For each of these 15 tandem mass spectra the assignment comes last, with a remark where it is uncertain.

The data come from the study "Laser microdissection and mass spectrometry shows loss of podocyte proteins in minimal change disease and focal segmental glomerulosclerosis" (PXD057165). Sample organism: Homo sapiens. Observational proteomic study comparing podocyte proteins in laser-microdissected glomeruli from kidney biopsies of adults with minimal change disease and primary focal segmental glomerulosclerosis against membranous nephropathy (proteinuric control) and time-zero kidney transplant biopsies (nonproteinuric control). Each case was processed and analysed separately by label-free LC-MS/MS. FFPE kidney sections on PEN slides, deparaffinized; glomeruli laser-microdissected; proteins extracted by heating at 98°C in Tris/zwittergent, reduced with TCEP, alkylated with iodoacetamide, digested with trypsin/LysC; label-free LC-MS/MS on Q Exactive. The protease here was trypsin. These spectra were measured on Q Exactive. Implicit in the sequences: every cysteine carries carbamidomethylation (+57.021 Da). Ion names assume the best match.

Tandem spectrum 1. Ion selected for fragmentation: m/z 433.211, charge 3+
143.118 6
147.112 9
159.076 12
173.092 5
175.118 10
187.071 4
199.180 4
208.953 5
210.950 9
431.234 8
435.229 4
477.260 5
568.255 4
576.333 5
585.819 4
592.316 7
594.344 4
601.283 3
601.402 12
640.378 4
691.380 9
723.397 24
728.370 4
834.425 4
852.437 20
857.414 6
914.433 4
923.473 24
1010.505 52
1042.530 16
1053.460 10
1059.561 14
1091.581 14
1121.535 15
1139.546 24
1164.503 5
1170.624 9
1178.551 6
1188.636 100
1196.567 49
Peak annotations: y8 at 1010.505, y10 at 1196.567, y7 at 923.473, y9 at 1139.546, y5 at 723.397, y6 at 852.437, y9-18 at 1121.535, b2 at 159.076, y1 at 175.118, y10-18 at 1178.551, y3 at 477.260, y4 at 576.333, y6-18 at 834.425, internal-GE at 187.071
First choice: TGESAEFVCK(me)R, probability 90%
Backbone bonds with an ion: 9 of 10 | Taxon: Homo sapiens | Measured neutral mass: 1296.611 Da | Residues whose order the peaks leave open: C9-K10

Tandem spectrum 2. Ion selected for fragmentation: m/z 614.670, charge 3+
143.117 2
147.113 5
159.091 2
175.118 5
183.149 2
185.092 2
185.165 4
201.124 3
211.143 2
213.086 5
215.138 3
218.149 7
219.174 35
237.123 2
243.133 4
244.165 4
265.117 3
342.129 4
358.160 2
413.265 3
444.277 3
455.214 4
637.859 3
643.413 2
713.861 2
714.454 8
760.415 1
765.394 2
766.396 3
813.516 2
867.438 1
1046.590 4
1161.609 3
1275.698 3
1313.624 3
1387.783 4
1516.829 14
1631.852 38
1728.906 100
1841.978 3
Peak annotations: y15 at 1728.906, y14 at 1631.852, y13 at 1516.829, y2 at 218.149, internal-PD at 213.086, y1 at 147.113, y9 at 1046.590, y12 at 1387.783, internal-PDE at 342.129, b4 at 455.214, internal-EI at 243.133, internal-EI-28 at 215.138, precursor at 1841.978, y11^2+ at 637.859, y10 at 1161.609, y2-17 at 201.124, internal-PD-28 at 185.092, a2 at 183.149, b12^2+ at 713.861, internal-DEI at 358.160, b2 at 211.143
First choice: IPDEIIDMVK(me)EEVVAK, probability 60% / IPDEIIDMVKE(me)EVVAK, probability 15% / IPDEIIDMVKEE(me)VVAK, probability 15%
Taxon: Homo sapiens | Measured neutral mass: 1840.988 Da

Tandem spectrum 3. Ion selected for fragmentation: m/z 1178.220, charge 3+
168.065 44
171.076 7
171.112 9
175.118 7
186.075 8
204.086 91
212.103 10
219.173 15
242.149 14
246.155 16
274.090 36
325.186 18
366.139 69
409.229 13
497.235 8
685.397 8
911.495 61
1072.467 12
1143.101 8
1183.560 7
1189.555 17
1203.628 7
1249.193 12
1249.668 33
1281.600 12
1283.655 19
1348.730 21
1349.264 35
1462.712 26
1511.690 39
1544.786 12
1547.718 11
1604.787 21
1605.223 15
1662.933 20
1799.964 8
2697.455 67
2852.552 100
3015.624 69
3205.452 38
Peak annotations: b3 at 325.186, y2 at 246.155, y9 at 1072.467, y22^2+ at 1281.600, b2 at 212.103, y1 at 175.118
First choice: NPLNAGSWEWSDRTPVVSSFLDNTYFGEDAR with an M+2 precursor, probability 60%
Measured neutral mass: 3531.638 Da (M+2 peak)

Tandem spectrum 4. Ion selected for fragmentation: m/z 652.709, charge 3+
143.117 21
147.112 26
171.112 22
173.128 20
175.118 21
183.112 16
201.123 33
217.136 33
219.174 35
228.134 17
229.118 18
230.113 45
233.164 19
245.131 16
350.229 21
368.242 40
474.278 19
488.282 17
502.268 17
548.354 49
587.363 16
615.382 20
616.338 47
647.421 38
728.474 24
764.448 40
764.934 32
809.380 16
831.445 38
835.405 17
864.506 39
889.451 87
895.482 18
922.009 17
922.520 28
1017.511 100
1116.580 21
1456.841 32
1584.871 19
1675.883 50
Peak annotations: y14^2+ at 764.448, y16^2+ at 864.506, a2 at 201.123, y1 at 147.112, b2 at 229.118, y17^2+ at 922.009
First choice: IDSLSAQLSQLQK(me)QLAAK, probability 30%
Measured neutral mass: 1955.105 Da

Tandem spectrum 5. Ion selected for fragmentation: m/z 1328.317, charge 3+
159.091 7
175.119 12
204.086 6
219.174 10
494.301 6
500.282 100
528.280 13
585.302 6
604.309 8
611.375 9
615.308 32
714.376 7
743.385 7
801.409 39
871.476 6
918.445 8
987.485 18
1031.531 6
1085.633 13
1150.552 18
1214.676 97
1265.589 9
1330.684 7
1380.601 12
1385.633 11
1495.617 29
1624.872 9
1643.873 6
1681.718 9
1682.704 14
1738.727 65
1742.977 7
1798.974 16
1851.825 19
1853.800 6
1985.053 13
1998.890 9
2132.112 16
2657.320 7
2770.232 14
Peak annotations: y4 at 500.282, b11 at 1214.676, y14 at 1738.727, y7 at 801.409, y5 at 615.308, y12 at 1495.617, y15 at 1851.825, y8 at 987.485, y9 at 1150.552, b17 at 1798.974, b19 at 2132.112, internal-PPSFV at 528.280, b18 at 1985.053, b10 at 1085.633, y1 at 175.119, y11 at 1380.601, y10 at 1265.589, b15-18 at 1624.872, y16 at 1998.890, y13 at 1681.718, b6 at 611.375, W immonium at 159.091, y6 at 714.376, b16^2+ at 871.476, b5-18 at 494.301, internal-PPSFVG at 585.302
First choice: TPITVVK(me)QGFEPPSFVGWFLGWDDDYWSVDPLDR, probability 85%
Backbone bonds with an ion: 19 of 33 | Taxon: Homo sapiens | Measured neutral mass: 3981.929 Da | Residues whose order the peaks leave open: T1-V6, K7-F10, P12-V16, P31-D33

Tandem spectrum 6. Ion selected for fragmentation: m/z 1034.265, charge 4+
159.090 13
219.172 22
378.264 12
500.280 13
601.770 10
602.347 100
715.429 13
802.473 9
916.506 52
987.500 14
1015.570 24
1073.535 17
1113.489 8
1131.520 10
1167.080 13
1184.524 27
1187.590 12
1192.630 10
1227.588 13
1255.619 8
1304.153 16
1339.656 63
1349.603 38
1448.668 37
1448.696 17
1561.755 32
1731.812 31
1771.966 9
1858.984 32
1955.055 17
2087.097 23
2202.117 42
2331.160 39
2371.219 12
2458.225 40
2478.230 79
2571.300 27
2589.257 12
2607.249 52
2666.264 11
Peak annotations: y6 at 602.347, y9 at 916.506, b12 at 1349.603, b13 at 1448.668, b14 at 1561.755, b11-18 at 1184.524, y10 at 1015.570, b19^2+ at 1073.535, y7 at 715.429, b11^2+ at 601.770, b10-18 at 1113.489
First choice: NNNEKDMALTAFVLISLQE(me)AKDICEEQVNSLPGSITK, probability 15% / NNNEKDMALTAFVLISLQEAK(me)DICEEQVNSLPGSITK, probability 10% / NNNEKDMALTAFVLISLQEAKDICE(me)EQVNSLPGSITK, probability 5% / NNNEKDMALTAFVLISLQEAKDICEE(me)QVNSLPGSITK, probability 5%
Measured neutral mass: 4133.031 Da

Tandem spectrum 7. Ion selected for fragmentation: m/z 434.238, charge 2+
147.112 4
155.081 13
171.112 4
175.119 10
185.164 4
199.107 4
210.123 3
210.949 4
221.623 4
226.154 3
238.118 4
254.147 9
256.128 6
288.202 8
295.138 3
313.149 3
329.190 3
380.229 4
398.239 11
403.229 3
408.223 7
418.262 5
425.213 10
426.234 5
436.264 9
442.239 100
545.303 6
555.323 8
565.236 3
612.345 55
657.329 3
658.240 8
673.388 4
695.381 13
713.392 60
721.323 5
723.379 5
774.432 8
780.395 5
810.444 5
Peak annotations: y4 at 442.239, y7 at 713.392, y6 at 612.345, b2 at 155.081, y7-18 at 695.381, a5 at 398.239, y4-17 at 425.213, y1 at 175.119, y5 at 555.323, b5-18 at 408.223, b3 at 256.128, y8 at 810.444, b5 at 426.234, y4^2+ at 221.623, internal-PT at 199.107, internal-GL at 171.112, b3-18 at 238.118, y3 at 329.190, b4-18 at 295.138, b4 at 313.149
First choice: GPTGLP(ox)GPR, probability 75%
Measured neutral mass: 866.461 Da

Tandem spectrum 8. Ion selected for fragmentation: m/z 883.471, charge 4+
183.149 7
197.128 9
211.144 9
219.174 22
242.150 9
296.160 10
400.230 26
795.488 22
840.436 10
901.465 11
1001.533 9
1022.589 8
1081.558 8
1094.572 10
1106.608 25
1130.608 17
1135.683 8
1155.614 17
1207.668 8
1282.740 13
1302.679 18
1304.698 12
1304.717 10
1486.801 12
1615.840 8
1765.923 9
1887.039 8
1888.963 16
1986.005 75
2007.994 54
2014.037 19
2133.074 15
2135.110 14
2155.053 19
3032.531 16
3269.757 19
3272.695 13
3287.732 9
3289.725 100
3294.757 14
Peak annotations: y30 at 3289.725, y19 at 1986.005, y4 at 400.230, y8 at 795.488, y13 at 1302.679, y12 at 1155.614, y18 at 1888.963, y20 at 2133.074, y30-17 at 3272.695, y15 at 1486.801, y17^2+ at 901.465, b3 at 242.150, internal-VP at 197.128, internal-PI at 211.144, y16 at 1615.840, internal-PI-28 at 183.149
First choice: AAVPIVNLKDELLFPSWEALFSGSEGPLKPGAR with a sodium ion in place of a proton (+21.982 Da); the site is not settled, probability 40%
Measured neutral mass: 3529.855 Da

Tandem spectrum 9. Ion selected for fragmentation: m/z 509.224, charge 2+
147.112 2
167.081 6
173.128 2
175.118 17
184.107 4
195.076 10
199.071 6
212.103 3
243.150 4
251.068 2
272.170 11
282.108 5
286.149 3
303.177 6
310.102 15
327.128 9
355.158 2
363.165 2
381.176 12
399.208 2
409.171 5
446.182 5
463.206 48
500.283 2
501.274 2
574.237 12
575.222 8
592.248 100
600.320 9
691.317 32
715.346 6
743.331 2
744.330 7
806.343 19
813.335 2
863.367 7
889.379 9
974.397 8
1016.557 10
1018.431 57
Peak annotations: y4 at 592.248, y3 at 463.206, y5 at 691.317, y6 at 806.343, y1 at 175.118, b3-17 at 310.102, y4-18 at 574.237, b2-17 at 195.076, b3 at 327.128, y4-17 at 575.222, y7 at 863.367, y2 at 303.177, y3-17 at 446.182, b4-17 at 409.171, a2 at 184.107, b2 at 212.103, y2-17 at 286.149
First choice: (+26)-QGDVECQR, probability 75%
Measured neutral mass: 1016.433 Da

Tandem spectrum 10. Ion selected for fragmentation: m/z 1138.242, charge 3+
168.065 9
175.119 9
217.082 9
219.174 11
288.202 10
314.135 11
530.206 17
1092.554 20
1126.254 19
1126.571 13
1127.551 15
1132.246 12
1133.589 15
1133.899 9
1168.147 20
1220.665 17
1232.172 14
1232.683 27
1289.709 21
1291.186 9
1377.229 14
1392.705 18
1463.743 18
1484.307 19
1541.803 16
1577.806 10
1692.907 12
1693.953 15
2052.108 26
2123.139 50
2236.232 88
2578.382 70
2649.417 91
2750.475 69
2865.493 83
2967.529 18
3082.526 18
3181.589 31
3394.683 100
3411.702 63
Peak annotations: y24 at 2649.417, y20 at 2236.232, y26 at 2865.493, y23 at 2578.382, y25 at 2750.475, y19 at 2123.139, y22^2+ isotope at 1232.683, y18 at 2052.108, y23^2+ at 1289.709, y21^2+ at 1168.147, y9 at 1092.554, y12 at 1392.705, y13 at 1463.743, y10 at 1220.665, b5-18 at 530.206, y22^2+ at 1232.172, precursor-18^3+ at 1132.246, b3-18 at 314.135, y2 at 288.202, internal-TD at 217.082, y1 at 175.119
First choice: ETTDTDTADQVIASFK(me)VLAGDKNFITAEELR, probability 80%
Measured neutral mass: 3411.704 Da

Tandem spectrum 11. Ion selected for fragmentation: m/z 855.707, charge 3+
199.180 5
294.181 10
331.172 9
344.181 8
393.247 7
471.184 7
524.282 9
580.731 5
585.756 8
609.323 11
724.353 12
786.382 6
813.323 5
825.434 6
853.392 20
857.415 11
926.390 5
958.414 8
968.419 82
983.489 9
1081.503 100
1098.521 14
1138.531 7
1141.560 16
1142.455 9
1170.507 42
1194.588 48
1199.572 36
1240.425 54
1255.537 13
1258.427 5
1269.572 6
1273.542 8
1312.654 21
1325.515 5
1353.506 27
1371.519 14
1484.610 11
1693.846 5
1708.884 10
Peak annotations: y9 at 1081.503, y8 at 968.419, b12-18 at 1240.425, y10 at 1194.588, b13-18 at 1353.506, y7 at 853.392, b13 at 1371.519, y6 at 724.353, b14 at 1484.610, y5 at 609.323, y2 at 294.181, b3 at 331.172, b13-98 at 1273.542, y3 at 393.247, b12 at 1258.427, b12-98^2+ at 580.731
First choice: SSRPS(ph)MDSEGGSLLLDEDSEVFK, probability 40% / SSRPSMDS(ph)EGGSLLLDEDSEVFK, probability 40%
Measured neutral mass: 2564.099 Da

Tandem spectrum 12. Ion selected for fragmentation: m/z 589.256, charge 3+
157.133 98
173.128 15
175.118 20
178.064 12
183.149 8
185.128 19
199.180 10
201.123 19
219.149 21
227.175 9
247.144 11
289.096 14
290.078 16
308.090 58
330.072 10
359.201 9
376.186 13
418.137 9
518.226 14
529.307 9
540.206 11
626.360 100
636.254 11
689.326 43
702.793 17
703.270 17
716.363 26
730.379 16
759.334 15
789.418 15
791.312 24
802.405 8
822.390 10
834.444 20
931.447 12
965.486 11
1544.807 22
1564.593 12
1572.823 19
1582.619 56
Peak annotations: a2 at 157.133, y12^2+ at 791.312, b2 at 185.128, y5 at 703.270, y11-17^2+ at 702.793, y12-17 at 1564.593, y4 at 540.206, y2 at 330.072, internal-CQE at 418.137
First choice: AICQEGKFEYPICE plus a sodium ion in place of a proton (+21.982 Da), site not determined, probability 40%
Measured neutral mass: 1764.746 Da

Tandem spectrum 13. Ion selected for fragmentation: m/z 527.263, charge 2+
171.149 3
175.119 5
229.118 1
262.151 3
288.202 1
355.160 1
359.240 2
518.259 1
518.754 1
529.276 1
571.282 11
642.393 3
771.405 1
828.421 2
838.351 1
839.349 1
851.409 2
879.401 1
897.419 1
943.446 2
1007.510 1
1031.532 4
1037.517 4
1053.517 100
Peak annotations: precursor at 1053.517, y1 at 175.119, y2 at 262.151, a8 at 851.409, b8 at 879.401, precursor-17^2+ at 518.754, precursor-18^2+ at 518.259, y8 at 897.419
First choice: RSSSRSMSR, probability 40% / VVEESELAR + a sodium ion in place of a proton (+21.982 Da) (site open), probability 5%
Measured neutral mass: 1052.511 Da

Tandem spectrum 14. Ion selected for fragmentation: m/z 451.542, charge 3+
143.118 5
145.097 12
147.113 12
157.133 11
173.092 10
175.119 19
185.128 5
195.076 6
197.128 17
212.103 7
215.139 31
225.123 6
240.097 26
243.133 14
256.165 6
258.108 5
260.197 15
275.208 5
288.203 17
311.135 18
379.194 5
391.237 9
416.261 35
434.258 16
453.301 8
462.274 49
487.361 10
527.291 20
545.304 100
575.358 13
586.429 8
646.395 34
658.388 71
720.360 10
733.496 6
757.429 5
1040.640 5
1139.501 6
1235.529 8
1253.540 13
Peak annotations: y5 at 545.304, y4 at 416.261, internal-GEA-18 at 240.097, y5-18 at 527.291, y1 at 175.119, y12 at 1253.540, y12-18 at 1235.529, y11 at 1139.501, internal-GEA at 258.108
First choice: VNVDEVGGEALGR + a calcium ion in place of two protons (+37.947 Da) (site open), probability 40%
Measured neutral mass: 1351.604 Da

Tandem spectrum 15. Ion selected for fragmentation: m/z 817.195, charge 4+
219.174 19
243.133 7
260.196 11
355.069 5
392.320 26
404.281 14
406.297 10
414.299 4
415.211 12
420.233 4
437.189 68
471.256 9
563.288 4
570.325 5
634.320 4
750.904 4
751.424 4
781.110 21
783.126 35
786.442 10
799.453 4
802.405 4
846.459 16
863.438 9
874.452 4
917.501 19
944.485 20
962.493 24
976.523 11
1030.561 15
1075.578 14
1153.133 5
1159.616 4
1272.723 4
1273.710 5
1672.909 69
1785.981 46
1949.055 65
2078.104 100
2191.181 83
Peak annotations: y19 at 2078.104, y20 at 2191.181, y16 at 1672.909, y18 at 1949.055, y17 at 1785.981, b11 at 962.493, b11-18 at 944.485, y9 at 917.501, y8 at 846.459, y19-18^2+ at 1030.561, b12 at 1075.578, y2 at 260.196, y15^2+ at 786.442, b6 at 471.256, internal-LE at 243.133, b7 at 570.325, b9-18 at 802.405, y11 at 1159.616, y12 at 1272.723, y14^2+ at 750.904
First choice: VGATAAVYSAAILEYLTAEVLELAGNASK(me)DLK, probability 30% / VGATAAVYSAAILEYLTAEVLELAGNASKD(me)LK, probability 5%
Measured neutral mass: 3264.751 Da